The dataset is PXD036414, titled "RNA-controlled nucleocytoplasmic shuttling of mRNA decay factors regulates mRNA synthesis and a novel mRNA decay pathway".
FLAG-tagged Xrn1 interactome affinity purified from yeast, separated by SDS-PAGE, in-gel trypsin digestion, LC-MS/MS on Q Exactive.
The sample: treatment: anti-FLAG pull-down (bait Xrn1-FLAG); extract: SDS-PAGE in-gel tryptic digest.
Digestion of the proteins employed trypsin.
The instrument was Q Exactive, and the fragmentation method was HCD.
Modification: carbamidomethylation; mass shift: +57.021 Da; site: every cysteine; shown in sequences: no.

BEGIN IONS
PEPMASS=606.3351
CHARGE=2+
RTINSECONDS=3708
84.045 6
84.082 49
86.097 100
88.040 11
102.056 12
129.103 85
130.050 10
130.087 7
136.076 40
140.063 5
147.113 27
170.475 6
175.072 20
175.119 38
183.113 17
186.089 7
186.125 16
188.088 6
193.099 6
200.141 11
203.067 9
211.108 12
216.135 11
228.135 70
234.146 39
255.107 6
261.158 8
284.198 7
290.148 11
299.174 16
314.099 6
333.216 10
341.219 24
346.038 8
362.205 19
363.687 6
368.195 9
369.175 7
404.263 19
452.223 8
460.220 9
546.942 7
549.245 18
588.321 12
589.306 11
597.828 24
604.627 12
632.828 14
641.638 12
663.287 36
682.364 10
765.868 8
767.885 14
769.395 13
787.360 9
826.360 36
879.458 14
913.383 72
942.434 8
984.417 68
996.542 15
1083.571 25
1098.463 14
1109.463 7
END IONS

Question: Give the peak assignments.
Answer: y1 +K 147.113, y2 +S 234.146, y3 +V 333.216, y9 996.542, y10 +S 1083.571, b2 +KS 216.135, b8 879.458, y1-H2O 129.103, y1-NH3 130.087, precursor-NH3(2+) 597.828, immonium K-NH3 84.082, immonium L/I 86.097, immonium Y 136.076

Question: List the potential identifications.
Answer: KSNLSYSVVSK (high, 99%)

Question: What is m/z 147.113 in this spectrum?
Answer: The ion at m/z 147.113 is y1, corresponding to the last residue (K), charge 1+.

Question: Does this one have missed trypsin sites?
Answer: 1 left uncut: after K1.

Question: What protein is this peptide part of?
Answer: Nucleolar pre-ribosomal-associated protein 2 (URB2, P47108), residues 556 to 566.

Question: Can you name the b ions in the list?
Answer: b2 and b8.